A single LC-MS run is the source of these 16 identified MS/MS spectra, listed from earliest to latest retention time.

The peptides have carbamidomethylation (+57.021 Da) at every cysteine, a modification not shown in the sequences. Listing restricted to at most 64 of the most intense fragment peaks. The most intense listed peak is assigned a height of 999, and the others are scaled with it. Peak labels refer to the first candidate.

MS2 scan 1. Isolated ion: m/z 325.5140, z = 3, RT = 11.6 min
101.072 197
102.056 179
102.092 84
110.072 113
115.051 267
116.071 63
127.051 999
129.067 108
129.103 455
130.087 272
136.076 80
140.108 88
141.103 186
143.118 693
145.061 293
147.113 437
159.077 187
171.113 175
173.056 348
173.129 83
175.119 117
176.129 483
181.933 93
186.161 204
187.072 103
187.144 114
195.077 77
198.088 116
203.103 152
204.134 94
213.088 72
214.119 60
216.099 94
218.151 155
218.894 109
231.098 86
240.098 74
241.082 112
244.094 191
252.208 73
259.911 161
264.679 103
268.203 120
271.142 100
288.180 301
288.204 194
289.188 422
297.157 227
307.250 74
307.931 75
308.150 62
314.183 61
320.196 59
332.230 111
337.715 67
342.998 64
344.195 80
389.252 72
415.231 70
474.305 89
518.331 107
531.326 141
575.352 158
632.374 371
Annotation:
y1	147.113
y2	218.151
y3	289.188
y4	531.326
y5	632.374
b2	173.056
b3	244.094
y1-H2O	129.103
y1-NH3	130.087
a2	145.061
a3	216.099
int TK[GG]A	415.231
Proposed peptides:
1. GDAVTK[GG]AAK 0.99
Molecular formula: C40H71N13O15
Measured neutral mass: 973.520 Da

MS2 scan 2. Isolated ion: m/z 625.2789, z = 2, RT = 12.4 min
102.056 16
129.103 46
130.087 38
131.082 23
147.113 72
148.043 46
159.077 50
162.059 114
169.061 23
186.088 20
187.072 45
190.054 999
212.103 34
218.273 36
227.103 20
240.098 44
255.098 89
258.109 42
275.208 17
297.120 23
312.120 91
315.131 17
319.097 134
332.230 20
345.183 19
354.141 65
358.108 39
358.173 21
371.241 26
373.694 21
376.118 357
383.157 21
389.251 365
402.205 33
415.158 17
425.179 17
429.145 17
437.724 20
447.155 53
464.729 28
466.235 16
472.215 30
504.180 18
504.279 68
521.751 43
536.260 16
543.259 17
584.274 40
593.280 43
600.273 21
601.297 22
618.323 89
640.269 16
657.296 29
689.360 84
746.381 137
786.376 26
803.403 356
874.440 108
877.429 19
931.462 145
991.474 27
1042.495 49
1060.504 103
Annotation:
y1	147.113
y2	389.251
y3	504.279
y4	618.323
y5	689.360
y5^2	345.183
y6	746.381
y6^2	373.694
y7	803.403
y7^2	402.205
y8	874.440
y8^2	437.724
y9	931.462
y9^2	466.235
y10	1060.504
b1	190.054
b2	319.097
b3	376.118
b4	447.155
b5	504.180
y1-H2O	129.103
y1-NH3	130.087
y2-H2O	371.241
y4-NH3	601.297
y7-NH3	786.376
y10-H2O	1042.495
y10-H2O^2	521.751
b2-CH4SO	255.098
b3-CH4SO	312.120
b3-H2O	358.108
b4-CH4SO	383.157
b4-H2O	429.145
a1	162.059
prec-CH4SO^2	593.280
int EG-CO	159.077
int EG-H2O	169.061
int AN	186.088
int EG	187.072
int EGA-H2O	240.098
int EGA	258.109
int EGAG	315.131
int DK[GG]	358.173
int NDK[GG]	472.215
immonium E	102.056
Proposed peptides:
1. [Acetyl]-M[Oxidation]EGAGGANDK[GG]K 0.99
Molecular formula: C48H80N16O21S
Measured neutral mass: 1248.543 Da

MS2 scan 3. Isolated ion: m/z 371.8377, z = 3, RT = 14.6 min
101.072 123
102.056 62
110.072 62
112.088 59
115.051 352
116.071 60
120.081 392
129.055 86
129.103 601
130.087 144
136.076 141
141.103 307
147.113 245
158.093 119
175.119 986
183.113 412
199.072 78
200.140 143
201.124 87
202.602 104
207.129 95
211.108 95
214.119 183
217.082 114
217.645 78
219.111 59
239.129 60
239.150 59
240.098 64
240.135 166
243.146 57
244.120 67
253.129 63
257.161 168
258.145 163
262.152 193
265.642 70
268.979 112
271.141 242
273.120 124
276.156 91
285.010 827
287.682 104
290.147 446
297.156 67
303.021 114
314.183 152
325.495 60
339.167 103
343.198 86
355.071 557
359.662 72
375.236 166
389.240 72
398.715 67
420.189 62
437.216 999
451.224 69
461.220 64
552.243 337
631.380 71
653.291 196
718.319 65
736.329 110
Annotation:
y1	175.119
y2	290.147
y3	437.216
y3^2	219.111
y4	552.243
y5	653.291
b2	314.183
b3	461.220
y1-NH3	158.093
y2-NH3	273.120
y3-NH3	420.189
y6-CH4SO	736.329
b2-NH3	297.156
immonium R-NH3	112.088
immonium F	120.081
Proposed peptides:
1. AK[GG]M[Oxidation]TDFDR 0.99
Molecular formula: C45H72N14O17S
Measured neutral mass: 1112.491 Da

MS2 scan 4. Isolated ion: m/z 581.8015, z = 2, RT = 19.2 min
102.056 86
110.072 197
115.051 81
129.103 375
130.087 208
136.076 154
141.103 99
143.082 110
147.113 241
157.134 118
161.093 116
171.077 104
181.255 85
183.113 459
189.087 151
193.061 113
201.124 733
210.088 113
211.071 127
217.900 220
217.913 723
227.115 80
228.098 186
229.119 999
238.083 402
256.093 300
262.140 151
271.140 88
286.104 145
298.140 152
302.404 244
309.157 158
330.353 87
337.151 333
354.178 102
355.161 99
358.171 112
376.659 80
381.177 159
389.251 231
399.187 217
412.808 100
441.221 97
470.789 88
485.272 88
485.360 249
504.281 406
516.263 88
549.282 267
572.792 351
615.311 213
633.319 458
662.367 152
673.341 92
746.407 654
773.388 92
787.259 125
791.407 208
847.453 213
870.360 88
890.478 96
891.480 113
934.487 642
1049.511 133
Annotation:
y1	147.113
y2	262.140
y3	504.281
y4	633.319
y5	746.407
y6	847.453
y7	934.487
y8	1049.511
b2	229.119
y1-H2O	129.103
y1-NH3	130.087
y4-H2O	615.311
b3-H2O	298.140
b4-H2O	399.187
a2	201.124
prec-H2O^2	572.792
int ST-CO	161.093
int ST-H2O	171.077
int ST	189.087
int K[GG]D	358.171
int LEK[GG]	485.272
immonium E	102.056
Proposed peptides:
1. LDSTLEK[GG]DK 0.99
Molecular formula: C48H83N13O20
Measured neutral mass: 1161.588 Da

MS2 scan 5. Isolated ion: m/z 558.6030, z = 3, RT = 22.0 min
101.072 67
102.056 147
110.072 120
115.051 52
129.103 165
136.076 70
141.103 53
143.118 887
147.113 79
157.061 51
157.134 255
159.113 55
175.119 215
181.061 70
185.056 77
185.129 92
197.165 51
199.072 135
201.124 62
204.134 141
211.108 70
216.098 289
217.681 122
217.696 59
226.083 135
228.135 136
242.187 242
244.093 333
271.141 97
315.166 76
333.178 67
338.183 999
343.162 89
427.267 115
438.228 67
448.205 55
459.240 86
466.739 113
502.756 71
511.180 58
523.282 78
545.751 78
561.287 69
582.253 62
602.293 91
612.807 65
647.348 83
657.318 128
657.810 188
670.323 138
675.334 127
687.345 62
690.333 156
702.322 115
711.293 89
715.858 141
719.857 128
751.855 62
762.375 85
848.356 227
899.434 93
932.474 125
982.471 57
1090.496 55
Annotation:
y1	175.119
y2	338.183
y4	582.253
y5	711.293
y6	848.356
y7	1090.496
y7^2	545.751
y8^2	602.293
y10^2	715.858
b2	244.093
b3	343.162
y9-H2O^2	657.318
y9-NH3^2	657.810
b2-H2O	226.083
a2	216.098
a3	315.166
int HEED	511.180
immonium Q	101.072
immonium E	102.056
immonium H	110.072
immonium Y	136.076
Proposed peptides:
1. NEVQIK[GG]HEEDYR 0.99
Molecular formula: C70H108N22O26
Measured neutral mass: 1672.787 Da

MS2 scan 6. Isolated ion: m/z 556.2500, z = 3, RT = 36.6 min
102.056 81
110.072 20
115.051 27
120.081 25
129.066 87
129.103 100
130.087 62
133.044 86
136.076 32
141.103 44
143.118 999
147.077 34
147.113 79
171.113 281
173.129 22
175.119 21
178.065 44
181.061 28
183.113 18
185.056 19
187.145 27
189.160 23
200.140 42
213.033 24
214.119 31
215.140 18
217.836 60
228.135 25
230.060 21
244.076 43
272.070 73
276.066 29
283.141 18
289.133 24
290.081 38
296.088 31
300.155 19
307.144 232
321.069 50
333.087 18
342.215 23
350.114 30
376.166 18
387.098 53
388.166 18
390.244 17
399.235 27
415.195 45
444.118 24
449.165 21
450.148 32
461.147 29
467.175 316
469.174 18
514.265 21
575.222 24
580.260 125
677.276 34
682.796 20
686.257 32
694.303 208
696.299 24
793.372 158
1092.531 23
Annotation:
y1	147.113
y2	307.144
y3	467.175
y4	580.260
y5	694.303
y6	793.372
y8	1092.531
b2	171.113
b3	300.155
y1-H2O	129.103
y1-NH3	130.087
y2-H2O	289.133
y3-H2O	449.165
y3-NH3	450.148
y5-NH3	677.276
a2	143.118
int NI-CO	200.140
int VN	214.119
int NI	228.135
int EC-H2O	272.070
int CD	276.066
int EC	290.081
int CC	321.069
int CDG	333.087
int K[GG]V	342.215
int NIC	388.166
int GK[GG]V	399.235
int DGK[GG]	415.195
int DGK[GG]V	514.265
int CDGK[GG]	575.222
immonium E	102.056
immonium C(cam)	133.044
Proposed peptides:
1. GLECDGK[GG]VNICCK 0.99
Molecular formula: C65H111N21O24S3
Measured neutral mass: 1665.728 Da

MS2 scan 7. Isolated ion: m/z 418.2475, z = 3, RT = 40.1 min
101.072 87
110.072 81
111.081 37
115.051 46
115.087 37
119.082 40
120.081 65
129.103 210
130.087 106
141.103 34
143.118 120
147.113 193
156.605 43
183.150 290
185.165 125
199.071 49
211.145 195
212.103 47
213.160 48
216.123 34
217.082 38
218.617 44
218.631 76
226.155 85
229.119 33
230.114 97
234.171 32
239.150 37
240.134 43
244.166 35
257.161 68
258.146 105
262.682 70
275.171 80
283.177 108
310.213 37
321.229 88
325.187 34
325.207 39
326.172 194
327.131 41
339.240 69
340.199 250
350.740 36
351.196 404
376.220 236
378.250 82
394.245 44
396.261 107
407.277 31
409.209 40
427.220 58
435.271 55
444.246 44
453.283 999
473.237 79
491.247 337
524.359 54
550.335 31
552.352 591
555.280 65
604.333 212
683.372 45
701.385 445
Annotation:
y1	147.113
y2	275.171
y3	376.220
y4	491.247
y5	604.333
y6	701.385
y6^2	351.196
b2	340.199
b3	453.283
b4	552.352
b5^2	325.207
y1-H2O	129.103
y1-NH3	130.087
y2-H2O	257.161
y2-NH3	258.146
y4-H2O	473.237
y6-H2O	683.372
b3-H2O	435.271
b3-NH3^2	218.631
a4	524.359
int PI-CO	183.150
int IV-CO	185.165
int DT-H2O	199.071
int PI	211.145
int TQ-H2O	212.103
int IV	213.160
int DT	217.082
int LD	229.119
int TQ	230.114
int PIV	310.213
int PLD	326.172
int PLDT	427.220
int PLDTQ	555.280
immonium Q	101.072
Proposed peptides:
1. K[GG]PIVPLDTQK 0.99
Molecular formula: C56H97N15O17
Measured neutral mass: 1251.721 Da

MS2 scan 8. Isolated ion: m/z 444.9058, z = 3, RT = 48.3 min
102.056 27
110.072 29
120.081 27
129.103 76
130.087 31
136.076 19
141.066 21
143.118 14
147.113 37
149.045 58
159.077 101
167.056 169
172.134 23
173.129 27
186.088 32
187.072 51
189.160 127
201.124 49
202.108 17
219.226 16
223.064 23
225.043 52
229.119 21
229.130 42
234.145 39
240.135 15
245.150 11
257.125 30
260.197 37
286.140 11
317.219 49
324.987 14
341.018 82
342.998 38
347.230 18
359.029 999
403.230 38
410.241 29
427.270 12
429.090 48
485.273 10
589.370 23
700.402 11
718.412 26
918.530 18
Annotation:
y1	147.113
y2	234.145
y3	347.230
y4	589.370
y5	718.412
y7	918.530
b2	187.072
b3	286.140
y1-H2O	129.103
y1-NH3	130.087
y5-H2O	700.402
a2	159.077
immonium E	102.056
Proposed peptides:
1. DAVESIEK[GG]ISK 0.90
Molecular formula: C56H97N15O22
Measured neutral mass: 1331.696 Da

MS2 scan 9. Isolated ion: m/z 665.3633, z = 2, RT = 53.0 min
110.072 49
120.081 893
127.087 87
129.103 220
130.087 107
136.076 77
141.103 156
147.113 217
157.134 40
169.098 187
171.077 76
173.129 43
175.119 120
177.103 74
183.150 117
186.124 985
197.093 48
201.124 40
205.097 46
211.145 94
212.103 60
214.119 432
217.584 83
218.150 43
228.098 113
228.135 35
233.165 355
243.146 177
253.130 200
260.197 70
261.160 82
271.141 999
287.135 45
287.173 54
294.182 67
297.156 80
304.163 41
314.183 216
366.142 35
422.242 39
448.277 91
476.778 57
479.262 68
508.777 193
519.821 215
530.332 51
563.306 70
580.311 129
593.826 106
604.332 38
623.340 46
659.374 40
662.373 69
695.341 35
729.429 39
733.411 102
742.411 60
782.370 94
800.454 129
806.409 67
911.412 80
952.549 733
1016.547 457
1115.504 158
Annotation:
y1	175.119
y2	304.163
y4	530.332
y5	659.374
y6	806.409
y8	1016.547
y8^2	508.777
b2	314.183
y2-NH3	287.135
y6-CH4SO	742.411
y8-CH4SO	952.549
y8-CH4SO^2	476.778
b2-NH3	297.156
Proposed peptides:
1. AK[GG]PLM[Oxidation]ELIER 0.90
Molecular formula: C57H100N16O18S
Measured neutral mass: 1328.712 Da
Likely also present: NVGFESDTGGAFK, charge 2, m/z 664.81; its peaks: y1 147.113, b2 214.119, b3 271.141, y2 294.182, y4 422.242, y5 479.262, y6 580.311, y7 695.341, y8 782.370, y9 911.412, y11 1115.504

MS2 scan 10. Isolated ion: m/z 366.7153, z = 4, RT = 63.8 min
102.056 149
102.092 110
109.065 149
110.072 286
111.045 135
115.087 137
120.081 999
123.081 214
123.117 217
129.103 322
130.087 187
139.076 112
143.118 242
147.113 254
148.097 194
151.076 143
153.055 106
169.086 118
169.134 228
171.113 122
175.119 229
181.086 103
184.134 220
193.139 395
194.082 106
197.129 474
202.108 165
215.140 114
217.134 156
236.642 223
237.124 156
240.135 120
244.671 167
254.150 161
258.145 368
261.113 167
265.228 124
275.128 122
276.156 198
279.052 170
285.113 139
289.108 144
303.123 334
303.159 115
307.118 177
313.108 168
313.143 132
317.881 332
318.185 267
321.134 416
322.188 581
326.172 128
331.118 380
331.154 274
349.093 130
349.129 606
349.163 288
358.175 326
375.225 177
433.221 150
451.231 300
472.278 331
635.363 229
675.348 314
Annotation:
y1	147.113
y2	276.156
y3	375.225
y4	472.278
y4^2	236.642
b5	635.363
b5^2	318.185
y1-H2O	129.103
y1-NH3	130.087
y2-H2O	258.145
int ALH	322.188
int PVE	326.172
immonium E	102.056
immonium H	110.072
immonium F	120.081
Proposed peptides:
1. AK[GG]ALHIPFPVEK 0.90
Molecular formula: C69H110N18O17
Measured neutral mass: 1462.832 Da

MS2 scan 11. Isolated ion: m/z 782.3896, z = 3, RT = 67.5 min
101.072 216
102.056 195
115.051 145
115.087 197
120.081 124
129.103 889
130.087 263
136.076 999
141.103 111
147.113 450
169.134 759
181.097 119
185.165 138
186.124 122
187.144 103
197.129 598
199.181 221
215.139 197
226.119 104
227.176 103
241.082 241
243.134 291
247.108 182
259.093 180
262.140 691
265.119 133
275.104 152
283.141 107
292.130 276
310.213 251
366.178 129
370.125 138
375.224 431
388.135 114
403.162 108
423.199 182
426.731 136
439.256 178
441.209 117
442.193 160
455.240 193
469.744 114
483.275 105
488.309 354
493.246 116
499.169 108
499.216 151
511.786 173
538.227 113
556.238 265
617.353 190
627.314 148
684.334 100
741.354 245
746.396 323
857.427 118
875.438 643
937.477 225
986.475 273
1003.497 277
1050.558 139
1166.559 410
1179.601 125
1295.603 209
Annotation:
y1	147.113
y2	262.140
y3	375.224
y4	488.309
y5	617.353
y6	746.396
y7	875.438
y8	1003.497
y9	1166.559
y10	1295.603
b3	441.209
b4	556.238
b6	741.354
b8	937.477
b9	1050.558
b10	1179.601
y1-H2O	129.103
y1-NH3	130.087
y7-H2O	857.427
y8-NH3	986.475
y8-H2O^2	493.246
b3-H2O	423.199
b4-H2O	538.227
int PV-CO	169.134
int GK	186.124
int PV	197.129
int LL-CO	199.181
int IE-CO	215.139
int LL	227.176
int EE-H2O	241.082
int IE	243.134
int EE	259.093
int YQ	292.130
int PVI	310.213
int EEE-H2O	370.125
int EEE	388.135
int PVIE	439.256
immonium Q	101.072
immonium E	102.056
immonium Y	136.076
Proposed peptides:
1. [Gln->pyro-Glu]-QSK[GG]DGKPVIEYQEEELLDK 0.90
2. [Gln->pyro-Glu]-QSKDGK[GG]PVIEYQEEELLDK 0.10
Molecular formula: C102H161N25O38
Measured neutral mass: 2344.147 Da

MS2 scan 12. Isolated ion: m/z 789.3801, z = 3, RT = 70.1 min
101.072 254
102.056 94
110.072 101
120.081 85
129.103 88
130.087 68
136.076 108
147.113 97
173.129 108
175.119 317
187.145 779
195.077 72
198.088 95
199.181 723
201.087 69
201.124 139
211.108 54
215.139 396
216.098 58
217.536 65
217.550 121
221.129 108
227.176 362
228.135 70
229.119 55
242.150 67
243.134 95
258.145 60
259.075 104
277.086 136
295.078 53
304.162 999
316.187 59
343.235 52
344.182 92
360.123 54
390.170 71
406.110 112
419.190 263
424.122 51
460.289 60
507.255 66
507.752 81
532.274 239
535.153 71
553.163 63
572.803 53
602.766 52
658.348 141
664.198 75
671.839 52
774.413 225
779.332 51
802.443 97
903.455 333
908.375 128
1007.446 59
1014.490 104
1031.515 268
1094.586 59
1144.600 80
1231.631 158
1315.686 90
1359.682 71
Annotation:
y1	175.119
y2	304.162
y3	419.190
y4	532.274
y5	774.413
y6	903.455
y7	1031.515
y8	1144.600
y8^2	572.803
y9	1231.631
y10	1359.682
b2	227.176
b6	779.332
b7	908.375
b8	1007.446
y7-NH3	1014.490
y7-H2O^2	507.255
y7-NH3^2	507.752
y10-NH3^2	671.839
a2	199.181
int SL-CO	173.129
int QS-H2O	198.088
int SL	201.124
int EV-H2O	211.108
int LE-CO	215.139
int QS	216.098
int VQ	228.135
int EV	229.119
int LQ	242.150
int LE	243.134
int EM[Oxidation]-H2O	259.075
int EM[Oxidation]	277.086
int M[Oxidation]M[Oxidation]	295.078
int LEM[Oxidation]	390.170
int EM[Oxidation]M[Oxidation]-H2O	406.110
int EM[Oxidation]M[Oxidation]	424.122
int EM[Oxidation]M[Oxidation]E	553.163
immonium Q	101.072
immonium E	102.056
Proposed peptides:
1. LLEM[Oxidation]M[Oxidation]EEVQSLQEK[GG]IDER 0.99
Molecular formula: C97H164N26O38S2
Measured neutral mass: 2365.118 Da

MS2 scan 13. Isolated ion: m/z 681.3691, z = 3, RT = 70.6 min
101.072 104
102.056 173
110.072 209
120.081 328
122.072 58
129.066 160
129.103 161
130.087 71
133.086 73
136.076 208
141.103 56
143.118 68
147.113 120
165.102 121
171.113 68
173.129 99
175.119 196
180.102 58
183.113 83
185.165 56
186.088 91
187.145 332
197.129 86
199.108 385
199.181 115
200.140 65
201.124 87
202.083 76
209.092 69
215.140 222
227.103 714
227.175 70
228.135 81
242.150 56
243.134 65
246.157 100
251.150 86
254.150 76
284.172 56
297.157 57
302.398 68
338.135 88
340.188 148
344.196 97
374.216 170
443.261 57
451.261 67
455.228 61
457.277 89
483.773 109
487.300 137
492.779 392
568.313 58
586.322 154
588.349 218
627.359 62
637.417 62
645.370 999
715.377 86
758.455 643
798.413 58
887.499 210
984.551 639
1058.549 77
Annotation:
y1	175.119
y2	246.157
y3	374.216
y4	487.300
y5	588.349
y6	645.370
y7	758.455
y8	887.499
y9	984.551
y9^2	492.779
b2	129.066
b3	186.088
b7	715.377
b10	1058.549
y6-H2O	627.359
y9-H2O^2	483.773
b6-H2O	455.228
b8-H2O	798.413
a2	101.072
int LG-CO	143.118
int LG	171.113
int SL-CO	173.129
int SL-H2O	183.113
int TL-CO	187.145
int TL-H2O	197.129
int EP-CO	199.108
int SL	201.124
int GGS	202.083
int EP-H2O	209.092
int TL	215.140
int EP	227.103
int LQ	242.150
int LE	243.134
int LEP	340.188
int K[GG]T	344.196
int SLK[GG]	443.261
int LK[GG]T	457.277
int K[GG]TLE	586.322
immonium E	102.056
Proposed peptides:
1. AGGSSLK[GG]TLEPELGTLQAR 0.99
Molecular formula: C86H148N26O31
Measured neutral mass: 2041.085 Da

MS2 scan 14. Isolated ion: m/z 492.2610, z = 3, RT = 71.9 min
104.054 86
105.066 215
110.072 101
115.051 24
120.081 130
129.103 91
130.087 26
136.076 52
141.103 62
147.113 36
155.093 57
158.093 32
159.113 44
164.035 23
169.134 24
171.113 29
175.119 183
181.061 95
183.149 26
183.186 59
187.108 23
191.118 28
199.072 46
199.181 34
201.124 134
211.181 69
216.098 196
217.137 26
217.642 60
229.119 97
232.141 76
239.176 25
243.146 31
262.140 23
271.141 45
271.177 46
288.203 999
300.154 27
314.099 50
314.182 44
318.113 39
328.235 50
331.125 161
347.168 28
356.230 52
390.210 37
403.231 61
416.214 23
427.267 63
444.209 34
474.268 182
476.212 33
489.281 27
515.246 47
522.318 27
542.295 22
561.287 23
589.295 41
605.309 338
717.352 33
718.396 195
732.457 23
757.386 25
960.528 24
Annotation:
y1	175.119
y2	288.203
y3	403.231
y4	474.268
y5	605.309
y6	718.396
y7	960.528
b2	216.098
b3	331.125
b4	444.209
b5	515.246
b6	757.386
y1-NH3	158.093
y2-NH3	271.177
b2-NH3	199.072
b3-NH3	314.099
a4	416.214
int DL-CO	201.124
int DL	229.119
int DLA	300.154
int AK[GG]	314.182
int MAD	318.113
int K[GG]I-CO	328.235
int K[GG]I	356.230
int LAK[GG]	427.267
int DLAK[GG]	542.295
immonium M	104.054
Proposed peptides:
1. SQDLAK[GG]IMADIR 0.99
Molecular formula: C61H107N19O21S
Measured neutral mass: 1473.761 Da

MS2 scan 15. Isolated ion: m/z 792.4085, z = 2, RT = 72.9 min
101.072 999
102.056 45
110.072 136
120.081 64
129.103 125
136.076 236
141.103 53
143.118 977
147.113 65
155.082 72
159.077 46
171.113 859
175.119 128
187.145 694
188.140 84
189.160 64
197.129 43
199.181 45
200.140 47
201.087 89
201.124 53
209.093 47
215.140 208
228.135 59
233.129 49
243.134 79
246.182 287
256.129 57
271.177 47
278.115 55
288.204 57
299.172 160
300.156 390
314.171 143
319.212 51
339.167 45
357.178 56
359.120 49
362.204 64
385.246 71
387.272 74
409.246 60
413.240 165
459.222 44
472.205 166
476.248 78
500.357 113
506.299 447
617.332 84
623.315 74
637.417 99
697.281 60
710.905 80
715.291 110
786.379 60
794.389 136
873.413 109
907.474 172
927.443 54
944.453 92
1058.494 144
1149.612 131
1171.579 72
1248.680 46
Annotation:
y1	147.113
y3	362.204
y4	476.248
y5	623.315
y6	786.379
y7	873.413
y8	944.453
y9	1058.494
y10	1171.579
b2	171.113
b3	300.156
b4	413.240
y1-H2O	129.103
y4-NH3	459.222
a2	143.118
a4	385.246
int INA	299.172
int AEL	314.171
immonium E	102.056
immonium F	120.081
immonium Y	136.076
Proposed peptides:
1. VAELINASYFNNTK 0.99
Molecular formula: C71H110N18O23
Measured neutral mass: 1582.802 Da

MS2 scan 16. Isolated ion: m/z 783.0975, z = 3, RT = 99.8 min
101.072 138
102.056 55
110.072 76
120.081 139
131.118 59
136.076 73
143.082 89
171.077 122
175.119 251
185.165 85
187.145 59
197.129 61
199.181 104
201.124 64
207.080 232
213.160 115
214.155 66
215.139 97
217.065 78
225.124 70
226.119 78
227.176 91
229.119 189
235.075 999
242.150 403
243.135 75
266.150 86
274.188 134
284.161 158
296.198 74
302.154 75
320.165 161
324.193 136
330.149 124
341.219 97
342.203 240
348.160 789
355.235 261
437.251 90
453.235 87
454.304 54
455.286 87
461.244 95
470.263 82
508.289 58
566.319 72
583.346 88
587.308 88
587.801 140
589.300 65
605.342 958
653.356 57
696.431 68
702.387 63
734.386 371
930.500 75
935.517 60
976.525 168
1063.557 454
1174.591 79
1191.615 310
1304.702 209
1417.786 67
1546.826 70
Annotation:
y1	175.119
y2	274.188
y3	437.251
y4	508.289
y5	605.342
y6	734.386
y7	976.525
y8	1063.557
y9	1191.615
y10	1304.702
y11	1417.786
y12	1546.826
b2	235.075
b3	348.160
b4	461.244
b5	589.300
b6	702.387
b8	930.500
y9-NH3	1174.591
y9-H2O^2	587.308
y9-NH3^2	587.801
y15-NH3^2	935.517
b2-CH4SO	171.077
b2-H2O	217.065
b3-CH4SO	284.161
b3-H2O	330.149
a2	207.080
a3	320.165
int LV-CO	185.165
int LL-CO	199.181
int SL	201.124
int LV	213.160
int LQ-CO	214.155
int EI-CO	215.139
int EI-H2O	225.124
int LL	227.176
int VE	229.119
int LQ	242.150
int EI	243.135
int LVE-H2O	324.193
int QLV	341.219
int LVE	342.203
int LLQ	355.235
int LQLV	454.304
int LVEI	455.286
int QLVE	470.263
immonium Q	101.072
immonium E	102.056
immonium Y	136.076
Proposed peptides:
1. M[Oxidation]SLLQLVEILQSK[GG]EPAYVR 0.99
Molecular formula: C104H175N27O32S
Measured neutral mass: 2346.271 Da

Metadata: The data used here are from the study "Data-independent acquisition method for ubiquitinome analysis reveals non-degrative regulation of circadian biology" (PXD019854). Material from Homo sapiens was analysed. Sample conditions: strain: U2OS; material: cells; treatment: MG132 (proteasome inhibitor); dose: 10 µM; time: 4 h; medium: DMEM with 10% fetal bovine serum; extract: diGly (K-ε-GG) antibody enrichment; fraction: pool P2. Peptides were produced with trypsin as the protease. The measurements used Q Exactive as the mass spectrometer and HCD for fragmentation.